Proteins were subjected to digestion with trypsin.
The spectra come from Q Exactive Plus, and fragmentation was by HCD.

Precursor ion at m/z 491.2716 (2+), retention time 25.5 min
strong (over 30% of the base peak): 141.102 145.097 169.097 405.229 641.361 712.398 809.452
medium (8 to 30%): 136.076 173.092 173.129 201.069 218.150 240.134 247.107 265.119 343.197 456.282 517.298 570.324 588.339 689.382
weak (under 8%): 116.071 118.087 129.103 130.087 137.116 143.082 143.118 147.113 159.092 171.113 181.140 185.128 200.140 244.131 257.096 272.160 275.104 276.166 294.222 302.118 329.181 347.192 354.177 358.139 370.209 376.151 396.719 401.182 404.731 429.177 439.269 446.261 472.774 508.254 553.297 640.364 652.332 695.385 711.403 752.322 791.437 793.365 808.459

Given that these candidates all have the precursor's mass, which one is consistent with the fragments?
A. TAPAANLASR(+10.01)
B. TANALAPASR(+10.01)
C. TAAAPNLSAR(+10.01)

A
The number of matched b and y ions is 10 for A, 6 for B and 8 for C.

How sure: 99%
Identified fragments:
- y(1), 185.13
- y(2), 272.16
- y(3), 343.20
- y(4), 456.28
- y(5), 570.32
- y(6), 641.36
- y(7), 712.40
- y(8), 809.45
- y(8) 2+, 405.23
- b(2), 173.09
- y(5)-NH3, 553.30
- y(8)-H2O, 791.44
- y(8)-NH3 2+, 396.72
- b(6)-H2O, 508.25
- a(2), 145.10
- internal AP-CO, 141.10
- internal AA, 143.08
- internal AP, 169.10
- internal APA, 240.13
- internal PAAN, 354.18
- internal AANL, 370.21